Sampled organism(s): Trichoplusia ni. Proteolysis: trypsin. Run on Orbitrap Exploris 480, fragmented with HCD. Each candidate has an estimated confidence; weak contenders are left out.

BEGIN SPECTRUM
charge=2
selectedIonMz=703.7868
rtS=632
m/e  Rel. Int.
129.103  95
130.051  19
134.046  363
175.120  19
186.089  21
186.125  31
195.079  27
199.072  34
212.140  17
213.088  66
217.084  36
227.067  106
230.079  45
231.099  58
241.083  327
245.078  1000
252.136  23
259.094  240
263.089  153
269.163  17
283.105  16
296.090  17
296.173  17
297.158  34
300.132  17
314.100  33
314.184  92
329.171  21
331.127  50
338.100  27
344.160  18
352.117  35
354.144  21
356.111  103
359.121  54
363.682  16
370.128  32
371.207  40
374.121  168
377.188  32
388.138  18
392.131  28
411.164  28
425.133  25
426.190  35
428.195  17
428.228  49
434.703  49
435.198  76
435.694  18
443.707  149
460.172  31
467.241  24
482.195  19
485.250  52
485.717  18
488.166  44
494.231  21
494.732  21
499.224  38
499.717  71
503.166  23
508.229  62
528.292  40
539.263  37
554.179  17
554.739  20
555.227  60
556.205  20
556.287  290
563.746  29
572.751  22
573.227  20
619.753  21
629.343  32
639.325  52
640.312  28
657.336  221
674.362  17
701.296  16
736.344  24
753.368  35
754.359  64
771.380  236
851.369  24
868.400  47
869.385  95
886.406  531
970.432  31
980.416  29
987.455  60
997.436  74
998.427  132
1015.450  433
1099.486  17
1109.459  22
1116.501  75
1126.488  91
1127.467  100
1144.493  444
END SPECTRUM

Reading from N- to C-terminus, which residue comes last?
D (aspartate).

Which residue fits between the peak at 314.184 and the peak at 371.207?
The gap is 57.023, which matches glycine (G), residue mass 57.021.

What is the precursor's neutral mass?
Using (m/z − 1.00728) × 2, the mass is 1405.559 Da.

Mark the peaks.
| m/z | ion |
|---|---|
| 134.046 | y1 |
| 186.089 | int GQ |
| 186.125 | b2 |
| 230.079 | int ND |
| 231.099 | int EE-28 |
| 241.083 | int EE-18 |
| 245.078 | y2-18 |
| 259.094 | int EE |
| 263.089 | y2 |
| 296.173 | b3-18 |
| 297.158 | b3-17 |
| 300.132 | int GQGG |
| 314.184 | b3 |
| 329.171 | b8^2 |
| 331.127 | int TND |
| 344.160 | int GATN |
| 359.121 | int NDE |
| 370.128 | int EEE-18 |
| 371.207 | b4 |
| 374.121 | y3-18 |
| 377.188 | b9-18^2 |
| 388.138 | int EEE |
| 392.131 | y3 |
| 428.228 | b5 |
| 434.703 | b10-18^2 |
| 435.198 | b10-17^2 |
| 443.707 | b10^2 |
| 460.172 | int TNDE |
| 467.241 | b6-18 |
| 485.250 | b6 |
| 488.166 | int NDEE |
| 499.224 | b11-18^2 |
| 499.717 | b11-17^2 |
| 503.166 | y4-18 |
| 508.229 | b11^2 |
| 528.292 | a7 |
| 539.263 | b7-17 |
| 556.287 | b7 |
| 563.746 | b12-18^2 |
| 572.751 | b12^2 |
| 629.343 | a8 |
| 639.325 | b8-18 |
| 640.312 | b8-17 |
| 657.336 | b8 |
| 753.368 | b9-18 |
| 754.359 | b9-17 |
| 771.380 | b9 |
| 868.400 | b10-18 |
| 869.385 | b10-17 |
| 886.406 | b10 |
| 987.455 | a11 |
| 997.436 | b11-18 |
| 998.427 | b11-17 |
| 1015.450 | b11 |
| 1116.501 | a12 |
| 1126.488 | b12-18 |
| 1127.467 | b12-17 |
| 1144.493 | b12 |

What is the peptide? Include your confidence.
KGQGGGATNDEEED
Est. probability: 0.99

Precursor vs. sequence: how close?
-0.2 ppm, based on a calculated m/z of 703.7869.

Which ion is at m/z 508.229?
m/z 508.229 is labelled b11^2, which refers to the first 11 residues (KGQGGGATNDE), charge 2+.

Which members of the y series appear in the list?
y1, y2 and y3.